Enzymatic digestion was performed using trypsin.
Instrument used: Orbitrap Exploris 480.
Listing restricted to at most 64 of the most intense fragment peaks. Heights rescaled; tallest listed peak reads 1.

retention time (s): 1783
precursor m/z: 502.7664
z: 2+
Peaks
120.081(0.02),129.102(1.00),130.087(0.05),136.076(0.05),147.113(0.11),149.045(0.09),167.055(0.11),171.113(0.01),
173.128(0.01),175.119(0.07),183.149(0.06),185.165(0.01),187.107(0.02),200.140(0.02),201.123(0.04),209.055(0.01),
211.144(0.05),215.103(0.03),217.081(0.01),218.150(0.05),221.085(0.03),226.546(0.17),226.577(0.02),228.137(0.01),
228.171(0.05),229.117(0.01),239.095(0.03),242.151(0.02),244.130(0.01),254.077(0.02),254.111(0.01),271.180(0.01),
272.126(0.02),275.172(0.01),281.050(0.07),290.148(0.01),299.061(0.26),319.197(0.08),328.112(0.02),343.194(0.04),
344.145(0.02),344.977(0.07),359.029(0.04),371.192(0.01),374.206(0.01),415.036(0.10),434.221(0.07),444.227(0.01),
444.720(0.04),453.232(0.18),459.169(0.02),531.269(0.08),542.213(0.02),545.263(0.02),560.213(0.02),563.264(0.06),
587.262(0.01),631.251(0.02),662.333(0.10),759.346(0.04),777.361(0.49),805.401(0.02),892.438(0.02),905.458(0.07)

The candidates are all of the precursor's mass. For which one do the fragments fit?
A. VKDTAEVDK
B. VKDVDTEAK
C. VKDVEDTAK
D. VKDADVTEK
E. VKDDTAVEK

Answer: C, VKDVEDTAK.

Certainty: high
Interpreted peaks: {"129.102": "y1-H2O", "777.361": "y7", "453.232": "y8^2+", "147.113": "y1", "662.333": "y6", "319.197": "y3", "905.458": "y8", "434.221": "y4", "563.264": "y5", "211.144": "b2-NH3", "130.087": "y1-NH3", "228.171": "b2", "218.150": "y2", "759.346": "y7-H2O", "444.720": "y8-NH3^2+", "343.194": "b3", "201.123": "y2-NH3", "459.169": "int. DVED", "344.145": "int. DVE", "545.263": "y5-H2O", "200.140": "y2-H2O", "444.227": "y8-H2O^2+"}